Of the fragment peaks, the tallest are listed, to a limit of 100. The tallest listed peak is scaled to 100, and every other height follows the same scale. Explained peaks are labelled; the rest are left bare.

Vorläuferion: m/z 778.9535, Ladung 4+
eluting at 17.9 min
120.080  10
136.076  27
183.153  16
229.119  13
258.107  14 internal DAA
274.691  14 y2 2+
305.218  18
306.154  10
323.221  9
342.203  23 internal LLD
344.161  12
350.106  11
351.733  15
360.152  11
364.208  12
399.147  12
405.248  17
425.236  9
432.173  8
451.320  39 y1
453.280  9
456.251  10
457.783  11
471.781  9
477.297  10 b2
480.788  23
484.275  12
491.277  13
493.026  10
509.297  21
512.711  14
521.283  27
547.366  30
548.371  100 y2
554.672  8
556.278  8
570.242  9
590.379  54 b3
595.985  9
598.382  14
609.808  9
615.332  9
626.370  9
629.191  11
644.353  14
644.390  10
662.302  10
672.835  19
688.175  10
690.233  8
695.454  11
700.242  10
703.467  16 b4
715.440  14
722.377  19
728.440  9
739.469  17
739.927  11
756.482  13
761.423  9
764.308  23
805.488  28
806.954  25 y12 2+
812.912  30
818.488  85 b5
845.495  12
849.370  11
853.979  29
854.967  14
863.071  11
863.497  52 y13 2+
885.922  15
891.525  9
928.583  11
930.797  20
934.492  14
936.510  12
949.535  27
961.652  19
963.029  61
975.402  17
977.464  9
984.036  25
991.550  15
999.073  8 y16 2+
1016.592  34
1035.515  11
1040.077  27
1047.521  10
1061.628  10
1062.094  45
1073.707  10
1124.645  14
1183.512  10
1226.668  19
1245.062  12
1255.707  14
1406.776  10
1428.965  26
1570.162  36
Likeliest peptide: (tmtpro)-TALLDAAGVASLLTTAEVVVTEIPK(tmtpro) + a sodium ion in place of a proton (+21.982 Da) (site open) (40%)
Observed mass: 3111.785 Da

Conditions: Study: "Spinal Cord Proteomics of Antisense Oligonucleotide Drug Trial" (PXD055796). This one is from Homo sapiens. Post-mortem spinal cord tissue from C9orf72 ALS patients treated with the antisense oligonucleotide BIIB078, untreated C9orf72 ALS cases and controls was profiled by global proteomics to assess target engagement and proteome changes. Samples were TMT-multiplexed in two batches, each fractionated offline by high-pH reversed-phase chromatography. Experimental condition: run type: fraction series; material: spinal cord tissue; extract: high-pH reversed-phase peptide fraction; fraction: 23. Protein cleavage by trypsin. The mass spectrometer used was Orbitrap Astral, with HCD as the fragmentation method.